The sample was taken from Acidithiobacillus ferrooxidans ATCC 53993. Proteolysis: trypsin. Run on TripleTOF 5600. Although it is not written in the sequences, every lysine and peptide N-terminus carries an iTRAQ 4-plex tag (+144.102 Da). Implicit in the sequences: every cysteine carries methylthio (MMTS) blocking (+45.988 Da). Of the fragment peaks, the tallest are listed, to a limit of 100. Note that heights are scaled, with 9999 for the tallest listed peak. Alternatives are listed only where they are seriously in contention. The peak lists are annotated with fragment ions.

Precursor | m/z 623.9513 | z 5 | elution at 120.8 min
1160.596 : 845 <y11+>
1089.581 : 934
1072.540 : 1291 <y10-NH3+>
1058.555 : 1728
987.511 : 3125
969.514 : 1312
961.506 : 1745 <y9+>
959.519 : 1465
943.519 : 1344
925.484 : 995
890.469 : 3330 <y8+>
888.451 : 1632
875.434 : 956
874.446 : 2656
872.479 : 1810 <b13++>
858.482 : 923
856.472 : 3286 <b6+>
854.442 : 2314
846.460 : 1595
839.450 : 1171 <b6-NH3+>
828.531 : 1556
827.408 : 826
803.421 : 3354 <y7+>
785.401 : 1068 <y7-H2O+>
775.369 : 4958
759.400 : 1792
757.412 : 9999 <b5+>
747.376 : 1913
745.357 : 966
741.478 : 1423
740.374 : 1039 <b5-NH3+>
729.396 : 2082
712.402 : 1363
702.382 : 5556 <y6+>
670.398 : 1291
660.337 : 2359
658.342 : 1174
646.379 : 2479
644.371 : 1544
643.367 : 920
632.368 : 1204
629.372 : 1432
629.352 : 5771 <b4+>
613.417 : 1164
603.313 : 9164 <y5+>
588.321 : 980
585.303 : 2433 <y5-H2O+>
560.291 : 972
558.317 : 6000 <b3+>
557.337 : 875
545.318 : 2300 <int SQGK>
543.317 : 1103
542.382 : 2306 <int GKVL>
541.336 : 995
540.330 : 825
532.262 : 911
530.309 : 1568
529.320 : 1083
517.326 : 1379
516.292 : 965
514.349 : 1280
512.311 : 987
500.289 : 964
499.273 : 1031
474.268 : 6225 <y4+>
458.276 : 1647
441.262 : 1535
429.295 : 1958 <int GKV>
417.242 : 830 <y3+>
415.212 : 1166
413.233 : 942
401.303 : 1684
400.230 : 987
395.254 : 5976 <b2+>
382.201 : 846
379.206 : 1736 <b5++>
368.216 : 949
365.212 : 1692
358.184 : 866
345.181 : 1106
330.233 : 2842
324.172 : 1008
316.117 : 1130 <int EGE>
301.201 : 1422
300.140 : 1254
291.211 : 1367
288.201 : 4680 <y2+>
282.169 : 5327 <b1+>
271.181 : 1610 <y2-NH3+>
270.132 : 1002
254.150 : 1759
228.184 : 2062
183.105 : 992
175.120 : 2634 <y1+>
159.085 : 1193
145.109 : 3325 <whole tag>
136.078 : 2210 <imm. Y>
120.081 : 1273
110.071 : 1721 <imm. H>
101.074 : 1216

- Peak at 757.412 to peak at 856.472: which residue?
  That is a gap of 99.060, so it matches valine (V) (residue mass 99.068).

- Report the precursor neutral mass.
  It is 3114.720 Da, since (m/z − 1.00728) × 5 gives that value.

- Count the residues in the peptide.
  Length: 26 residues.

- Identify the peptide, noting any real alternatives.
  HIYAQVIDDSQGKVLAQASTVEGELR
Estimated confidence: good

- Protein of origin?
  Large ribosomal subunit protein uL18 (rplR, B5ELZ5), residues 34 to 59.

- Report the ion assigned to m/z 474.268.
  m/z 474.268 corresponds to y4+, i.e. the last 4 residues (GELR), charge 1+.